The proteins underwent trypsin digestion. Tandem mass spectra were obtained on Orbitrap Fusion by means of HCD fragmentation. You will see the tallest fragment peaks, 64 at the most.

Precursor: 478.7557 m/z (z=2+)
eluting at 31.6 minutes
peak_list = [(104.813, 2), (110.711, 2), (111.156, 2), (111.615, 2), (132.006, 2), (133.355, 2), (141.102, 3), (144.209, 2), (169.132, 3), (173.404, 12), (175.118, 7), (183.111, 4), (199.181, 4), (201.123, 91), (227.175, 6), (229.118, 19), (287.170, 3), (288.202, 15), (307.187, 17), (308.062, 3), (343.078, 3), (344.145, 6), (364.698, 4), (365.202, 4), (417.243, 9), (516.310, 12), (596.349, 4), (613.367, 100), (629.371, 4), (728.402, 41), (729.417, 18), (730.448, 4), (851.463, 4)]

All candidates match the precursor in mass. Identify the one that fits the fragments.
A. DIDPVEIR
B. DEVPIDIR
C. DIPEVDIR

Answer: A
Matched b and y ions by option: 10 for A, 6 for B and 5 for C.

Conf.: near certain, 99%
Peak annotations: y1 = 175.118 | a2 = 201.123 | b2 = 229.118 | y2 = 288.202 | y5++ = 307.187 | b3 = 344.145 | y6++ = 364.698 | y3 = 417.243 | y4 = 516.310 | y5 = 613.367 | y6 = 728.402